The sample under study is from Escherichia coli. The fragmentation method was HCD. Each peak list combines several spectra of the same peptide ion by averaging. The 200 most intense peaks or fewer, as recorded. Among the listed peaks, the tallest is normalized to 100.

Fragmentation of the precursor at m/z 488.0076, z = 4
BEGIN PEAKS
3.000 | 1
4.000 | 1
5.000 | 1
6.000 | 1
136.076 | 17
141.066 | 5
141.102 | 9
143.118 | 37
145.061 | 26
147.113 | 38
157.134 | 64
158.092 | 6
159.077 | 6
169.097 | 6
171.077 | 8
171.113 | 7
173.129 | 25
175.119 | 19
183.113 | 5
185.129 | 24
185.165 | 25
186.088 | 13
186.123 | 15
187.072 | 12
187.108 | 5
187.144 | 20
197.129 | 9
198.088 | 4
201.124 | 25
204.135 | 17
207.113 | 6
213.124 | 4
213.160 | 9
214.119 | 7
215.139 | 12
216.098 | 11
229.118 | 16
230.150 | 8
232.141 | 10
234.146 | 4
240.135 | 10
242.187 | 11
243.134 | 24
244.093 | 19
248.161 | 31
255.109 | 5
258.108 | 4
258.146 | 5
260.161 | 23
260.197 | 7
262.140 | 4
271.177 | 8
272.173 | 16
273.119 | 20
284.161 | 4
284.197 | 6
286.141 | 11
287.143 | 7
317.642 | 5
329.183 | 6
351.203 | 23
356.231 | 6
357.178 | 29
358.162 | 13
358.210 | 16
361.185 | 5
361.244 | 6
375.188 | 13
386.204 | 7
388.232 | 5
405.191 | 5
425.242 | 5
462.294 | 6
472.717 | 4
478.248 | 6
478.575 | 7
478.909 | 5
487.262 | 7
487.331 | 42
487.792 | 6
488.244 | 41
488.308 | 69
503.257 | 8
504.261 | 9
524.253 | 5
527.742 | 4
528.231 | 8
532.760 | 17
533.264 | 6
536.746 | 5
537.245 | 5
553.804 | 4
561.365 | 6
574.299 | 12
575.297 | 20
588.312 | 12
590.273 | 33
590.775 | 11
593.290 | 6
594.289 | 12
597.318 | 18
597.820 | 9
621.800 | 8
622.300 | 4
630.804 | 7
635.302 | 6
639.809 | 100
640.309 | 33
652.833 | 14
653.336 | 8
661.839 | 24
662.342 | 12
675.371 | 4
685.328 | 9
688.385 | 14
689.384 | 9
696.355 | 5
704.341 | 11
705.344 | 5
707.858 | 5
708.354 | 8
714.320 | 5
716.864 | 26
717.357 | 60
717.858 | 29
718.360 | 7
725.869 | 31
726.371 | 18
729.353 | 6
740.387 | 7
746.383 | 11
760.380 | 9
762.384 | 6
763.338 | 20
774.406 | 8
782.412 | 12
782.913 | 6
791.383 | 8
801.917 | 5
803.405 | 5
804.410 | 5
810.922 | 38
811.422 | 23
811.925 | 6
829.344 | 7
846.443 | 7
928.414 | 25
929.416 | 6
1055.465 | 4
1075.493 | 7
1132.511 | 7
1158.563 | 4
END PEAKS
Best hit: ISGAGIQESHVHDVT[Carbamidomethyl]ITK
Probability correct: 99%
Not ruled out: none in contention
Explained intensity: 31%
Order not shown by the fragments: I1-S2, H10-V14
Assigned peaks: y1 (147.113) | y2 (248.161) | y3 (361.244) | y4²⁺ (260.161) | y9²⁺ (553.804) | y10²⁺ (597.318) | y11²⁺ (661.839) | y12²⁺ (725.869) | y13²⁺ (782.412) | y14²⁺ (810.922) | y15²⁺ (846.443) | b2 (201.124) | b3 (258.146) | b4 (329.183) | b5 (386.204) | y10-H2O²⁺ (588.312) | y11-H2O²⁺ (652.833) | y12-H2O²⁺ (716.864) | y12-NH3²⁺ (717.357) | y14-H2O²⁺ (801.917) | b2-H2O (183.113) | b3-H2O (240.135) | a2 (173.129) | a3 (230.150) | a5 (358.210) | int(GAG) (186.088) | int(SGA-H2O) (198.088) | int(SGA) (216.098) | int(SGAG) (273.119) | y10²⁺ iso1 (597.820) | y11-H2O²⁺ iso1 (653.336) | y11²⁺ iso1 (662.342) | y12-NH3²⁺ iso1 (717.858) | y12-NH3²⁺ iso2 (718.360) | y12²⁺ iso1 (726.371) | y13²⁺ iso1 (782.913) | y14²⁺ iso1 (811.422) | y14²⁺ iso2 (811.925)